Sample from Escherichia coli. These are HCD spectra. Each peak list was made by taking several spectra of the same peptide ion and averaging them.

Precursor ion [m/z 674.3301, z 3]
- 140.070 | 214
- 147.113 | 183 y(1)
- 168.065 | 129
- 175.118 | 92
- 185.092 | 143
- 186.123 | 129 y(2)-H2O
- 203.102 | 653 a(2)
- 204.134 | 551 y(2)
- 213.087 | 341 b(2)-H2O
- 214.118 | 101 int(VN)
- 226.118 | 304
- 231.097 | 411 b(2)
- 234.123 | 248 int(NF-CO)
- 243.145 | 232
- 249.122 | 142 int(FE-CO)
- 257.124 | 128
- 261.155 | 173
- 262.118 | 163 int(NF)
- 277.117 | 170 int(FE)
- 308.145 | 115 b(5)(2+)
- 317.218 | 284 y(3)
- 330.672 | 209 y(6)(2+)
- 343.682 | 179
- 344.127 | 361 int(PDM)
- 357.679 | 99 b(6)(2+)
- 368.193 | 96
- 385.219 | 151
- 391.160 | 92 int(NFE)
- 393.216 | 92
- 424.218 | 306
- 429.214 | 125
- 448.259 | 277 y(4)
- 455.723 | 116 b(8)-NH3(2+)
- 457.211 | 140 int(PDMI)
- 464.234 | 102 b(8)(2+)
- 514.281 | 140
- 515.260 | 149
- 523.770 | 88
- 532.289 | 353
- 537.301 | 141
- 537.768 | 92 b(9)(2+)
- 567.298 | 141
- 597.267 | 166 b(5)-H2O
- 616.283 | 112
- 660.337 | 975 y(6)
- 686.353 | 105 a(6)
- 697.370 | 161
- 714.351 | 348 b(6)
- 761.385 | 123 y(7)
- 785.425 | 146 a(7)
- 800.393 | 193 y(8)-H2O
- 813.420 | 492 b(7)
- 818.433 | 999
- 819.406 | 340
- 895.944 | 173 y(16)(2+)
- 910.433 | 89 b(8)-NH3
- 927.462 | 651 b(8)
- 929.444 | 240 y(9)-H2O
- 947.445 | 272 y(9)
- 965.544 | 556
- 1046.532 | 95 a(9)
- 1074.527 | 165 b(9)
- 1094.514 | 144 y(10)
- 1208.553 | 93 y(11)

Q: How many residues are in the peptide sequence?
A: 18 residues long.

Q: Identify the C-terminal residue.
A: K, that is, lysine.

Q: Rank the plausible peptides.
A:
  TENNRVVNFEGTPDMIGK 0.99

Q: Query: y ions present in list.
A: y1, y2, y3, y4, y6, y7, y9, y10, y11 and y16.

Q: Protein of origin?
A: tRNA-2-methylthio-N(6)-dimethylallyladenosine synthase (miaB, P0AEI1), residues 404 to 421.